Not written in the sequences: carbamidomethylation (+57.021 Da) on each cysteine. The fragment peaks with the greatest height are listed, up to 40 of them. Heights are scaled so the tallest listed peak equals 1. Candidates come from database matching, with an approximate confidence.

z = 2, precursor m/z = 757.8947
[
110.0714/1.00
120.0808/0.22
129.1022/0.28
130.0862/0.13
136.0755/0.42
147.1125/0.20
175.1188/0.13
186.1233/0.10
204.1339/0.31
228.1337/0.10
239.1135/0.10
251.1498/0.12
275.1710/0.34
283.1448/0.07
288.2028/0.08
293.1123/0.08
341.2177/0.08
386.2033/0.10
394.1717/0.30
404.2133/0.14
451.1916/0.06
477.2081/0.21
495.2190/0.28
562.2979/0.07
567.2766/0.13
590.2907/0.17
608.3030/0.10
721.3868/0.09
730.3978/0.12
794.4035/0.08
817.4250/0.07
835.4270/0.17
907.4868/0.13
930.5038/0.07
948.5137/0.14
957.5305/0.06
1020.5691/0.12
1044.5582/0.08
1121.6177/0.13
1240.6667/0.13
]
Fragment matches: 147.1125 [y1], 204.1339 [y2], 275.1710 [y3], 404.2133 [y4], 567.2766 [y5], 794.4035 [y7], 907.4868 [y8], 1020.5691 [y9], 1121.6177 [y10], 394.1717 [b3], 495.2190 [b4], 608.3030 [b5], 721.3868 [b6], 835.4270 [b7], 948.5137 [b8], 129.1022 [y1-H2O], 130.0862 [y1-NH3], 186.1233 [y2-H2O], 386.2033 [y4-H2O], 1240.6667 [y11-H2O], 477.2081 [b4-H2O], 590.2907 [b5-H2O], 817.4250 [b7-H2O], 930.5038 [b8-H2O], 228.1337 [int. LN], 239.1135 [int. HT], 251.1498 [int. IH], 293.1123 [int. YE], 341.2177 [int. ILN], 110.0714 [imm. H], 136.0755 [imm. Y]
Possible sequences:
  [+27.9949]-DIHTILNLYEAGK (0.90)
Modified residues: formylation on the N-terminus
Calculated monoisotopic mass: 1513.7777 Da
Precursor error: -1.9 ppm
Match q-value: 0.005

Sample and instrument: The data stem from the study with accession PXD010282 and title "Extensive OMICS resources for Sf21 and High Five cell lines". Species listed for the study: Spodoptera frugiperda and Trichoplusia ni. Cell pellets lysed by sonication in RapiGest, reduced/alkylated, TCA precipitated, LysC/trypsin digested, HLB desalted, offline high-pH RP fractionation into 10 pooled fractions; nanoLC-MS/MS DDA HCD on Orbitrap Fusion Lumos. Cleavage enzyme: trypsin. Fragment m/z values are singly charged equivalents where a charge could be assigned, and as recorded otherwise.